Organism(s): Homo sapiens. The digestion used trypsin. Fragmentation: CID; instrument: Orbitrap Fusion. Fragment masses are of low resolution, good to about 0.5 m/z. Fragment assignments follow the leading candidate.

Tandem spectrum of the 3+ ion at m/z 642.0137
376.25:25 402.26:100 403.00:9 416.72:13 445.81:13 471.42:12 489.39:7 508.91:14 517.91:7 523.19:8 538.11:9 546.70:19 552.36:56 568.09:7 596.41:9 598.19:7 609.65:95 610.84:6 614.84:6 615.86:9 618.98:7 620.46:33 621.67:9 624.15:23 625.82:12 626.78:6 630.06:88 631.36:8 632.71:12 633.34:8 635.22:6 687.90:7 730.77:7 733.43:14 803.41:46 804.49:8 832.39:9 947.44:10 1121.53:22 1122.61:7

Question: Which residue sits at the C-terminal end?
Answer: Lysine, symbol K.

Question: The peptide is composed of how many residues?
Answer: It contains 12 residues.

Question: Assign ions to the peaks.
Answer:
376.25  y1
803.41  y4
402.26  y4(2+)
445.81  y5(2+)
489.39  y6(2+)
546.70  y7(2+)
596.41  y8(2+)
620.46  b3
733.43  b4
832.39  b5
416.72  b5(2+)
947.44  b6
517.91  b7(2+)
1121.53  b8
609.65  b9(2+)
508.91  b7-H2O(2+)
552.36  b8-H2O(2+)
1122.61  b8 isotope

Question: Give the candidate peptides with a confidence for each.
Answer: [TMT6plex]-NFELVDSSPC[Carbamidomethyl]K[Acetyl]K[TMT6plex], probability 99%